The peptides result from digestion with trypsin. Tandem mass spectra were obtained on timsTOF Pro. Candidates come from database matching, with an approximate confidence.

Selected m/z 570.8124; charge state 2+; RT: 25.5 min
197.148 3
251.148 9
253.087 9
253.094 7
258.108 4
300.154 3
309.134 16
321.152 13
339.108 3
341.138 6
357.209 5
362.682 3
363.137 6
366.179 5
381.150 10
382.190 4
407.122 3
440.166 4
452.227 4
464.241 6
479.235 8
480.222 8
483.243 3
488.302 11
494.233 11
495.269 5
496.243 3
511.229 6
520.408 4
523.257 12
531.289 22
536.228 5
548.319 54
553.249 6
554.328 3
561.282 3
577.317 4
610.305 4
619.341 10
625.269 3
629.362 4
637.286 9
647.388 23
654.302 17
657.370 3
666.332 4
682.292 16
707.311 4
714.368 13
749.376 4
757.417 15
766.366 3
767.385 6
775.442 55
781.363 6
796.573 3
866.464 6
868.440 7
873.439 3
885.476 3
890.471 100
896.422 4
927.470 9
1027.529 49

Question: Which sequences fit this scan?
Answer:
#1 IHDQVPLYR: firm, 98%

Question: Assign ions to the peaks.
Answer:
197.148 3 unassigned
251.148 9 b2
253.087 9 unassigned
253.094 7 int HD
258.108 4 unassigned
300.154 3 unassigned
309.134 16 unassigned
321.152 13 y2-NH3
339.108 3 unassigned
341.138 6 unassigned
357.209 5 unassigned
362.682 3 unassigned
363.137 6 unassigned
366.179 5 b3
381.150 10 int HDQ
382.190 4 unassigned
407.122 3 unassigned
440.166 4 unassigned
452.227 4 unassigned
464.241 6 unassigned
479.235 8 unassigned
480.222 8 int HDQV
483.243 3 unassigned
488.302 11 unassigned
494.233 11 b4
495.269 5 unassigned
496.243 3 unassigned
511.229 6 unassigned
520.408 4 unassigned
523.257 12 unassigned
531.289 22 y4-NH3
536.228 5 unassigned
548.319 54 y4
553.249 6 unassigned
554.328 3 unassigned
561.282 3 unassigned
577.317 4 unassigned
610.305 4 unassigned
619.341 10 unassigned
625.269 3 unassigned
629.362 4 unassigned
637.286 9 unassigned
647.388 23 y5
654.302 17 unassigned
657.370 3 unassigned
666.332 4 unassigned
682.292 16 unassigned
707.311 4 unassigned
714.368 13 unassigned
749.376 4 unassigned
757.417 15 unassigned
766.366 3 unassigned
767.385 6 unassigned
775.442 55 y6
781.363 6 unassigned
796.573 3 unassigned
866.464 6 unassigned
868.440 7 unassigned
873.439 3 y7-NH3
885.476 3 unassigned
890.471 100 y7
896.422 4 unassigned
927.470 9 unassigned
1027.529 49 y8

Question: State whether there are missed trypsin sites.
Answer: Missed sites: 0.

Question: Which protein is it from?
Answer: Si:dkey-96g2.1 (A0A8C2F883, Cyprinus carpio), residues 232 to 240 (not unique: other genes encoding it, 1).

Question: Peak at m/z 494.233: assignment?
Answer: Peak m/z 494.233 -> b4: the first 4 residues (IHDQ), charge 1+.

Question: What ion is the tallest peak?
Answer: m/z: 890.471 | Ion: y7 | Description: the last 7 residues (DQVPLYR), charge 1+